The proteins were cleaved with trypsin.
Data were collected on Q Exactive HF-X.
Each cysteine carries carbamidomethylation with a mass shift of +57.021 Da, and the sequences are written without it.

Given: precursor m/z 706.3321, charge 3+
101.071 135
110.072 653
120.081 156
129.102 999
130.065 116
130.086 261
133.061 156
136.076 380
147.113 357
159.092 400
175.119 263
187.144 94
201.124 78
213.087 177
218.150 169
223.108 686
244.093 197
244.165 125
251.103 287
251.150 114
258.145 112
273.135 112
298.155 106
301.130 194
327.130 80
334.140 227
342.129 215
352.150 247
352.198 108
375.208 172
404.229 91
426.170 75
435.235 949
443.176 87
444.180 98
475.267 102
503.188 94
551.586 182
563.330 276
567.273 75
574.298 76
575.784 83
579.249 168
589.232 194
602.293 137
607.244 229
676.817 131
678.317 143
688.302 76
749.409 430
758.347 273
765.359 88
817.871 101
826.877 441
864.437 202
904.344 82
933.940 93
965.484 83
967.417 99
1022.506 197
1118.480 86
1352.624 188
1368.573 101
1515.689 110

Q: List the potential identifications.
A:
#1 SYTIHYSDQGTDWKPYR - 0.99

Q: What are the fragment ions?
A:
175.12  y1+
435.24  y3+
563.33  y4+
749.41  y5+
375.21  y5++
864.44  y6+
965.48  y7+
1022.51  y8+
575.78  y9++
1352.62  y11+
676.82  y11++
1515.69  y12+
758.35  y12++
826.88  y13++
933.94  y15++
251.10  b2+
352.15  b3+
602.29  b5+
765.36  b6+
967.42  b8+
1368.57  b12+
567.27  y9-NH3++
817.87  y13-H2O++
334.14  b3-H2O+
223.11  a2+
574.30  a5+
244.09  internal-DQ
251.15  internal-IH
273.14  internal-HY-CO
301.13  internal-HY
352.20  internal-TIH
503.19  internal-HYSD
101.07  Imm-Q
110.07  Imm-H
136.08  Imm-Y
159.09  Imm-W